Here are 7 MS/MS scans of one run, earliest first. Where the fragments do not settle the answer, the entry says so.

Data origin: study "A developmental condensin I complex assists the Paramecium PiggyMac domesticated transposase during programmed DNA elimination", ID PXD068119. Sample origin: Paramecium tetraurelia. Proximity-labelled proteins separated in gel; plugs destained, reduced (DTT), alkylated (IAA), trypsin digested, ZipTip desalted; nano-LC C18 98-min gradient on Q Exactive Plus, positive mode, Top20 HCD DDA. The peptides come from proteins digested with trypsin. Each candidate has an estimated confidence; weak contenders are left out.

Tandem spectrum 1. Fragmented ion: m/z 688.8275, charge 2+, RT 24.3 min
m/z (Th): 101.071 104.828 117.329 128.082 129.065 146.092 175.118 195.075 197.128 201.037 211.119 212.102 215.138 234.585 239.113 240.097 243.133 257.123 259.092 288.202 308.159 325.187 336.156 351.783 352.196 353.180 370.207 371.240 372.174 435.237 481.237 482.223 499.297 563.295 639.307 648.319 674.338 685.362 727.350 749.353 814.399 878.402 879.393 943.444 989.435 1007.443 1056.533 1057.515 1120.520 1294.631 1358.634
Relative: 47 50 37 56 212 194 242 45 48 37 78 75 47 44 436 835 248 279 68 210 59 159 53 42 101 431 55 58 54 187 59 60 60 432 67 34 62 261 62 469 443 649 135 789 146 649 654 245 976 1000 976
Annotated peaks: 1120.520 = y8, 240.097 = b2-NH3, 943.444 = y7-CH4SO, 1056.533 = y8-CH4SO, 878.402 = y6, 1007.443 = y7, 749.353 = y5, 814.399 = y6-CH4SO, 239.113 = b2-H2O, 563.295 = y4, 353.180 = b3-NH3, 257.123 = b2, 685.362 = y5-CH4SO, 243.133 = LE internal, 175.118 = y1, 288.202 = y2, 435.237 = y3, 989.435 = y7-H2O, 352.196 = b3-H2O, 259.092 = EE internal, 499.297 = y4-CH4SO, 482.223 = b4-NH3, 481.237 = b4-H2O, 371.240 = y3-CH4SO, 370.207 = b3, 372.174 = LEE internal, 101.071 = a1, 215.138 = LE-CO internal
Candidates: {"QQLEEE[+57.0215]QM[+15.9949]LR": "likely"}

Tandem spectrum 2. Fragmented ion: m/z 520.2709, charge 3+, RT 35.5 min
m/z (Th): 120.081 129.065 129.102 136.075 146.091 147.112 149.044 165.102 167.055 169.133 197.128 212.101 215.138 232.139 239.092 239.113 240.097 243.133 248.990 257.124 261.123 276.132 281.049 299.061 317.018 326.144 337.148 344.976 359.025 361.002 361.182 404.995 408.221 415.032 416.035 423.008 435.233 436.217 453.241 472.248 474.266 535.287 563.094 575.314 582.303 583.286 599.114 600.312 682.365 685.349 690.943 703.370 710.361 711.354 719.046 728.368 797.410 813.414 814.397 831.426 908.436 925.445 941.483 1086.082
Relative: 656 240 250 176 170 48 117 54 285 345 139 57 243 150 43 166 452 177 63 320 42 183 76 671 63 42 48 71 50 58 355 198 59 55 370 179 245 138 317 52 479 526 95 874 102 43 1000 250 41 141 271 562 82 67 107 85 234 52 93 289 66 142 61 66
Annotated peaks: 575.314 = y4, 120.081 = imm. F, 703.370 = y5, 474.266 = y3, 240.097 = b2-NH3, 361.182 = y2, 169.133 = PV-CO internal, 257.124 = b2, 453.241 = b4, 831.426 = y6, 600.312 = b5, 435.233 = b4-H2O, 215.138 = TL internal, 276.132 = FQ internal, 239.113 = b2-H2O, 197.128 = PV internal, 436.217 = b4-NH3, 582.303 = b5-H2O, 814.397 = y6-NH3, 728.368 = b6, 710.361 = b6-H2O, 941.483 = y7-H2O, 813.414 = y6-H2O, 337.148 = b3-NH3, 583.286 = b5-NH3
Candidates: {"QQPVFQQQTLE[+57.0215]R": "long shot"}

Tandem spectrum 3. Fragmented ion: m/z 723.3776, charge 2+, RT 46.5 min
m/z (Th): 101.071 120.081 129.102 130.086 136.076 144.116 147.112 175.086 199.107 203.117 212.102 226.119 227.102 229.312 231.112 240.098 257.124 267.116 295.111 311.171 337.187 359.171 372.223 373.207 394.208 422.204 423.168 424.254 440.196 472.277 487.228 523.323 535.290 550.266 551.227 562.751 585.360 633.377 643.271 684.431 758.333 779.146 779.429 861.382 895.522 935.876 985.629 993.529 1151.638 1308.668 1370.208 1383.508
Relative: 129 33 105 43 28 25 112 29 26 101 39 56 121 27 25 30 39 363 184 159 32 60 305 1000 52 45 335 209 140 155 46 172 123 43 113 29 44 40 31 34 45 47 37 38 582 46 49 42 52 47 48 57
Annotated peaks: 373.207 = y3, 895.522 = y8, 267.116 = a2, 423.168 = b3, 424.254 = PNVL internal, 295.111 = b2, 523.323 = PNVLV internal, 311.171 = PNV internal, 472.277 = y4, 101.071 = imm. Q, 227.102 = PQ[+0.9840] internal, 551.227 = b4, 147.112 = y1, 129.102 = y1-H2O, 359.171 = b3-CH4SO, 226.119 = QP internal, 1151.638 = y10, 487.228 = b4-CH4SO, 585.360 = y5, 130.086 = y1-NH3, 257.124 = QQ internal, 212.102 = PN internal, 861.382 = b7, 684.431 = y6, 120.081 = imm. F, 199.107 = PQ[+0.9840]-CO internal, 231.112 = b2-CH4SO
Candidates: {"M[+15.9949]FQQPNVLVPQ[+0.9840]K": "near certain"}

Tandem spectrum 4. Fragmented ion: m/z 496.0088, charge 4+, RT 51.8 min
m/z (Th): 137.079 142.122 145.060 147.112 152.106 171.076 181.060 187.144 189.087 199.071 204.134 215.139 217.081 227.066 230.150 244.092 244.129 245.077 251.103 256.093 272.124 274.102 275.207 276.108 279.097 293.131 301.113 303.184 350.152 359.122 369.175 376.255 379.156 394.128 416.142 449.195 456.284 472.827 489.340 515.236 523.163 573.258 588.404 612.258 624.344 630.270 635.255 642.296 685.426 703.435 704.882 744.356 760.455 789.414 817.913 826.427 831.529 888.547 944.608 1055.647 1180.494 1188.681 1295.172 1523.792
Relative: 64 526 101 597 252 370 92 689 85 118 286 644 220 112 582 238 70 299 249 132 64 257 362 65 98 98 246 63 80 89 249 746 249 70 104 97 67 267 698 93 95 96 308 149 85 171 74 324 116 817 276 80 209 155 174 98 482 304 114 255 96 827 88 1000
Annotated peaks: 1188.681 = y10, 703.435 = y6, 376.255 = y3, 489.340 = y4, 187.144 = a2, 215.139 = b2, 147.112 = y1, 230.150 = TK internal, 831.529 = y7, 275.207 = y2, 588.404 = y5, 245.077 = DE internal, 274.102 = TD[+57.0215] internal, 1055.647 = y9-H2O, 369.175 = b3-H2O, 251.103 = DY-CO internal, 301.113 = D[+57.0215]Q internal, 244.092 = QD internal, 217.081 = DE-CO internal, 630.270 = b5, 612.258 = b5-H2O, 256.093 = TD[+57.0215]-H2O internal, 685.426 = y6-H2O, 944.608 = y8, 227.066 = DE-H2O internal, 416.142 = D[+57.0215]QD internal, 279.097 = DY internal, 523.163 = DYDE internal, 244.129 = KD internal, 456.284 = IKDV internal
Candidates: {"LTD[+57.0215]QDYDEIKDVLTKK": "toss-up", "LTDQD[+57.0215]YDEIKDVLTKK": "long shot"}

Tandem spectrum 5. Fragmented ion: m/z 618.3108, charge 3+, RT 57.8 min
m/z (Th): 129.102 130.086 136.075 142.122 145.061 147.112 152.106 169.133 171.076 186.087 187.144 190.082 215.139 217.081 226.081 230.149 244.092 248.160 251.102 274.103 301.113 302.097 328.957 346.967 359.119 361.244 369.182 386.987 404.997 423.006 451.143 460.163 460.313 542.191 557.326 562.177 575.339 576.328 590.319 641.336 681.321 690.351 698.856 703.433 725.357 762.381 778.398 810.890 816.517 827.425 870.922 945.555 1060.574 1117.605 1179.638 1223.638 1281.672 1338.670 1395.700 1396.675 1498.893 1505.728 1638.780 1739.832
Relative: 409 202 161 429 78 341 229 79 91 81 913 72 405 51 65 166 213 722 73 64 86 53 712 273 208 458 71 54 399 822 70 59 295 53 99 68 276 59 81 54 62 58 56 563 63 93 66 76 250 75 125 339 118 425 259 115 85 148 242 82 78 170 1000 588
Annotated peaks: 1638.780 = y13, 187.144 = a2, 248.160 = y2, 1739.832 = y14, 703.433 = y6, 361.244 = y3, 1117.605 = y9, 129.102 = y1-H2O, 215.139 = b2, 147.112 = y1, 945.555 = y8, 460.313 = y4, 575.339 = y5, 816.517 = y7, 1395.700 = y11, 244.092 = DQ internal, 359.119 = DQD internal, 130.086 = y1-NH3, 230.149 = y2-H2O, 136.075 = imm. Y, 557.326 = y5-H2O, 762.381 = y12(2+), 810.890 = y13-H2O(2+), 451.143 = DYD[+57.0215] internal, 274.103 = D[+57.0215]E-CO internal, 460.163 = TDQD internal, 302.097 = D[+57.0215]E internal, 217.081 = TD internal
Candidates: {"LTDQDYD[+57.0215]EIKDVLTK": "toss-up", "LTDQD[+57.0215]YDEIKDVLTK": "long shot"}

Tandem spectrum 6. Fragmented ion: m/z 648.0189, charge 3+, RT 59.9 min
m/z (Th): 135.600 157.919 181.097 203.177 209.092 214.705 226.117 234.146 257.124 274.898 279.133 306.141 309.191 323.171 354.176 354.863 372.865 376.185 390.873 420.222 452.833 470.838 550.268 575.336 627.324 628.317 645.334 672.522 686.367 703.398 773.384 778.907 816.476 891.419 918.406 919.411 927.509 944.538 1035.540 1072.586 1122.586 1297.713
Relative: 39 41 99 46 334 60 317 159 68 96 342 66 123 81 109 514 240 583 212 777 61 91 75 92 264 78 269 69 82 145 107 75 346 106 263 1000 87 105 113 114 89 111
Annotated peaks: 420.222 = b4, 816.476 = y7, 209.092 = b2-NH3, 226.117 = b2, 645.334 = b6, 627.324 = b6-H2O, 234.146 = y2, 703.398 = y6, 1072.586 = y9, 1297.713 = y11, 354.176 = QPQ internal, 944.538 = y8, 575.336 = y5, 927.509 = y8-NH3, 686.367 = y6-NH3, 323.171 = b3, 628.317 = b6-NH3, 257.124 = QQ internal, 306.141 = b3-NH3
Candidates: {"QPPPPQPQQQIQN[+0.9840]ILSK": "very likely"}

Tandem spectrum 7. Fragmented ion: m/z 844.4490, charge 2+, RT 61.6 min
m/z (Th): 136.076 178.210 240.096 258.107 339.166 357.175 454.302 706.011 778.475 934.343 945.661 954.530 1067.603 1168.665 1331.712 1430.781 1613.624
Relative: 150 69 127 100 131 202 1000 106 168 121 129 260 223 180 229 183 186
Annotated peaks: 454.302 = y4, 954.530 = y8, 1331.712 = y11, 1067.603 = y9, 357.175 = b3, 1430.781 = y12, 136.076 = imm. Y, 339.166 = b3-H2O, 240.096 = b2-H2O, 258.107 = b2
Candidates: {"QEVYTLSQID[+57.0215]PPIK": "long shot"}